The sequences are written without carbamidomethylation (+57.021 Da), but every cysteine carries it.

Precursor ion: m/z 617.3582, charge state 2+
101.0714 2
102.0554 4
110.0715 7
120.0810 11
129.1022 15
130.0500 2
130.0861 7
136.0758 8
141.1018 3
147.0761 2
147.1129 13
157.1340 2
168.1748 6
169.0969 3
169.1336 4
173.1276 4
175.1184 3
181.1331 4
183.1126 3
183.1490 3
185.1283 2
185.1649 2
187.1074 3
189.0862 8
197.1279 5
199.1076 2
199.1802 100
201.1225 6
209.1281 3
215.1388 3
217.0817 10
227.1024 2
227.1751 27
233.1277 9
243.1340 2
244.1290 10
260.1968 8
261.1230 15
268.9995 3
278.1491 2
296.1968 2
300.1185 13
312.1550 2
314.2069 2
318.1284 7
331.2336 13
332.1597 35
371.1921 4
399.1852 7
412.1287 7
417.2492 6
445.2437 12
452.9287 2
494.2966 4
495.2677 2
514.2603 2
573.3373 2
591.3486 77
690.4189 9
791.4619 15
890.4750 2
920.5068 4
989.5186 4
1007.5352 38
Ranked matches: {"LLSETVPYALK": 0.99}
Elemental formula: C58H96N12O17; Calculated mass: 1232.7016 Da; Error: +0.2 ppm; Backbone bonds with an ion: 9 of 10; Source protein: Septin (DASC09_056940, A0AAV5QUT5)
Fragment assignments: 199.18 is a2, 591.35 is y5, 1007.54 is y9, 332.16 is internal-PYA, 227.18 is b2, 129.10 is y1-H2O, 261.12 is internal-PY, 791.46 is y7, 147.11 is y1, 331.23 is y3, 300.12 is internal-SET-H2O, 445.24 is internal-PYAL, 217.08 is internal-SE, 233.13 is internal-PY-CO, 690.42 is y6, 260.20 is y2, 136.08 is imm Y, 189.09 is internal-SE-CO, 130.09 is y1-NH3, 318.13 is internal-SET, 201.12 is internal-LS, 197.13 is internal-VP, 173.13 is internal-LS-CO, 169.13 is internal-VP-CO, 920.51 is y8, 102.06 is imm E, 494.30 is y4, 183.11 is internal-LS-H2O, 314.21 is b3, 495.27 is y9-H2O^2+, 296.20 is b3-H2O, 157.13 is internal-AL-CO, 185.13 is internal-AL

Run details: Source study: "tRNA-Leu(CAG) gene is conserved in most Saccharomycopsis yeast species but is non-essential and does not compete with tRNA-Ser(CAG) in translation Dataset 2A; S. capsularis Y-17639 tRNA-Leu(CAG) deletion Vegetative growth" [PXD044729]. Sample species: Saccharomycopsis capsularis. Sample conditions: strain: NRRL Y-17639; genotype: tRNA-Leu(CAG) deletion; material: cells; medium: YPD agar; time: 3 days vegetative growth. Enzyme used for proteolysis: trypsin. Instrument | Q Exactive. Charge deconvolution was applied to those fragments whose charge was readable.